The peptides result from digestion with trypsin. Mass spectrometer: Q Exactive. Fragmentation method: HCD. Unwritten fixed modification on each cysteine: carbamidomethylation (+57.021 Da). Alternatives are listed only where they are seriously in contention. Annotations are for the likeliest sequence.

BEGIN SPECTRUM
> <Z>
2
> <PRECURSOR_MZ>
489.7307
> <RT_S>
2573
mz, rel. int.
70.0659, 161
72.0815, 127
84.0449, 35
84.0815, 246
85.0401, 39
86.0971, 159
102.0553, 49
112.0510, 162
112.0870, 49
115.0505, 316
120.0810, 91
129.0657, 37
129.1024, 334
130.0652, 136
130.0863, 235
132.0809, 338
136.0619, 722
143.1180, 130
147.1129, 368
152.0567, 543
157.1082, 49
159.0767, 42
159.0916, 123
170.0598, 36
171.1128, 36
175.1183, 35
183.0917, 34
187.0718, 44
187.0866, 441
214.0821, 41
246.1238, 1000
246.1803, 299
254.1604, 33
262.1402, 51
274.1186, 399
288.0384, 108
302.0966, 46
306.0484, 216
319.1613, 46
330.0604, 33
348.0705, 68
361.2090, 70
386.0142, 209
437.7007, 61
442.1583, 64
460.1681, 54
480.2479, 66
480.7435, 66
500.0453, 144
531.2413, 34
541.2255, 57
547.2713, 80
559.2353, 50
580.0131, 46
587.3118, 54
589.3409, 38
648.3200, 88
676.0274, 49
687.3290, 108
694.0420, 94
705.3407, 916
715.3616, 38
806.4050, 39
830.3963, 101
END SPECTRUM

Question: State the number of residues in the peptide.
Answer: 9 residues.

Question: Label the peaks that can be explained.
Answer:
y1 +K	147.1129
y2 +V	246.1803
y3 +D	361.2090
y5 +GE	547.2713
y6 +T	648.3200
y7 +G	705.3407
b2 +SW	274.1186
y1-H2O	129.1024
y1-NH3	130.0863
y7-H2O	687.3290
y8-NH3^2+	437.7007
a2	246.1238
internal GED	302.0966
immonium V	72.0815
immonium E-H2O	84.0449
immonium K-NH3	84.0815
immonium E	102.0553
immonium W	159.0916

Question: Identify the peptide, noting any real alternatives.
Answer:
#1 SWGTGEDVK (confident)

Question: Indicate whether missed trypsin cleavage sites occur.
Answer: No.

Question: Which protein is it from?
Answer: Lamin-B1 (Lmnb1, P14733), residues 521 to 529.